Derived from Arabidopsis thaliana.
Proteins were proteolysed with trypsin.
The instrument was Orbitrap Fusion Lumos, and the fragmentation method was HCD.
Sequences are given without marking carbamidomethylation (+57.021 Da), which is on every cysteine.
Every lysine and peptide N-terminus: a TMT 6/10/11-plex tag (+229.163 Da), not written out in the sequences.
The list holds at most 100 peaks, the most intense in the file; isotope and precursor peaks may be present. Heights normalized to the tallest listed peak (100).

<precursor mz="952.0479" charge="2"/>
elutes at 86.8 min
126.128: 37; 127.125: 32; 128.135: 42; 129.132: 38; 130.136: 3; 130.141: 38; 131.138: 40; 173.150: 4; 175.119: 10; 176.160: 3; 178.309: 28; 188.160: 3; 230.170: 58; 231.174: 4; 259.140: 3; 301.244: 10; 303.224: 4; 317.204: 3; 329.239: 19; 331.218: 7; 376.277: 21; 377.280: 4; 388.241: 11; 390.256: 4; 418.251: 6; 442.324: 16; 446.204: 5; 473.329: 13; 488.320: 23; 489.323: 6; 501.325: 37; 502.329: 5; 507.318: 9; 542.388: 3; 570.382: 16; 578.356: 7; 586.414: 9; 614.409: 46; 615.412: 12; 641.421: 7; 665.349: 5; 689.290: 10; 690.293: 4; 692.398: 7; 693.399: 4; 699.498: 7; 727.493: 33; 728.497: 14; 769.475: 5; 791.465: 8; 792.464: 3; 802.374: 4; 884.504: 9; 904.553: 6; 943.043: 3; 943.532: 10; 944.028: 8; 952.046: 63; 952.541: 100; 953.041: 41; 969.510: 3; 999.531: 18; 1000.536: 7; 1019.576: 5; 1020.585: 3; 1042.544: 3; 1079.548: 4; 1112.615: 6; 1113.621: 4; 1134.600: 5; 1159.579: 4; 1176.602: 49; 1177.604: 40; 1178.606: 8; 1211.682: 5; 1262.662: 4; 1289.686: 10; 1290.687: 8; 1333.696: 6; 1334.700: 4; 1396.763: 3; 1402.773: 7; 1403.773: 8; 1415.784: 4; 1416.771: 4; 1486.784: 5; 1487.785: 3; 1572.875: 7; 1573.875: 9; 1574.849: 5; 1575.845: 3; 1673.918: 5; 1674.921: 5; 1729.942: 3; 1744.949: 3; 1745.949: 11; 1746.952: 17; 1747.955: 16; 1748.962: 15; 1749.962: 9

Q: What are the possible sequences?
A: VLQAQDDIVNAMK
Confidence: 90%
Alternatives: none in contention

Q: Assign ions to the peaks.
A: reporter ion 126.128, reporter ion 127.125, reporter ion 128.135, reporter ion 129.132, reporter ion 130.136, reporter ion 130.141, reporter ion 131.138, whole tag 230.170, whole tag isotope 231.174, a1 301.244, b1 329.239, y1 376.277, y1 isotope 377.280, b2 442.324, y2 507.318, a3 542.388, b3 570.382, y3 578.356, b4 641.421, y4 692.398, y4 isotope 693.399, b5 769.475, y5 791.465, y5 isotope 792.464, b6 884.504, y6 904.553, precursor-H2O++ 943.043, precursor-NH3++ 943.532, precursor-NH3++ isotope 944.028, precursor++ 952.046, precursor++ isotope 952.541, precursor++ 2nd isotope 953.041, b7 999.531, b7 isotope 1000.536, y7 1019.576, y7 isotope 1020.585, b8 1112.615, b8 isotope 1113.621, y8 1134.600, b9 1211.682, y9 1262.662, y10 1333.696, y10 isotope 1334.700, b11 1396.763, y12 1574.849, y12 isotope 1575.845

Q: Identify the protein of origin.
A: V-type proton ATPase subunit E1 (VHA-E1, Q39258), residues 81 to 93; number of other genes with the same peptide: 5.